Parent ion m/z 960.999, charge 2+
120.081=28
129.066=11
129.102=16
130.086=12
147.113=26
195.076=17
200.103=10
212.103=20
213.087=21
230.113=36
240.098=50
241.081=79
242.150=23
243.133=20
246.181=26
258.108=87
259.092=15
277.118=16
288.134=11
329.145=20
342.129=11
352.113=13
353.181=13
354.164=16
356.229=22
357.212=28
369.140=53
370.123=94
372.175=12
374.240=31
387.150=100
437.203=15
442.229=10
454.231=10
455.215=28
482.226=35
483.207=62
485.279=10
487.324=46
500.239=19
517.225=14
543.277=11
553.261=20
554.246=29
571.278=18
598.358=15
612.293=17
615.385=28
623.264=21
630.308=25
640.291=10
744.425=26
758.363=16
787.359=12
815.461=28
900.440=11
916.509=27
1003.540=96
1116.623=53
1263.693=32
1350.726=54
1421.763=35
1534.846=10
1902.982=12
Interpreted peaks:
m/z 147.113: y1
m/z 246.181: y2
m/z 374.240: y3
m/z 487.324: y4
m/z 615.385: y5
m/z 744.425: y6
m/z 815.461: y7
m/z 916.509: y8
m/z 1003.540: y9
m/z 1116.623: y10
m/z 1263.693: y11
m/z 1350.726: y12
m/z 1421.763: y13
m/z 1534.846: y14
m/z 258.108: b2
m/z 387.150: b3
m/z 500.239: b4
m/z 571.278: b5
m/z 129.102: y1-H2O
m/z 130.086: y1-NH3
m/z 356.229: y3-H2O
m/z 357.212: y3-NH3
m/z 598.358: y5-NH3
m/z 240.098: b2-H2O
m/z 241.081: b2-NH3
m/z 369.140: b3-H2O
m/z 370.123: b3-NH3
m/z 482.226: b4-H2O
m/z 483.207: b4-NH3
m/z 553.261: b5-H2O
m/z 554.246: b5-NH3
m/z 640.291: b6-H2O
m/z 787.359: b7-H2O
m/z 900.440: b8-H2O
m/z 230.113: a2
m/z 543.277: a5
m/z 242.150: internal QL
m/z 243.133: internal EL
m/z 259.092: internal EE
m/z 329.145: internal AEQ
m/z 354.164: internal EEL-H2O
m/z 372.175: internal EEL
m/z 442.229: internal AEQL
m/z 120.081: imm F
Proposed sequence: QEELASFISTAEQLQVK
Certainty: firm, 99%
Mods: none
Elemental formula: C84H137N21O30
Cleavages seen: 15 of 16
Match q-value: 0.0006

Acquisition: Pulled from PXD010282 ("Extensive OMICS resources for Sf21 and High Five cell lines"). Organisms in this study: Spodoptera frugiperda and Trichoplusia ni. Experimental condition: strain: Sf21; material: cells; extract: tryptic peptides, high pH reversed-phase prefractionated; method: MaxQuant Andromeda peak list, HCD FTMS. The protease used was trypsin. The peak lists were processed by MaxQuant, which moves fragments of known charge to their 1+ m/z.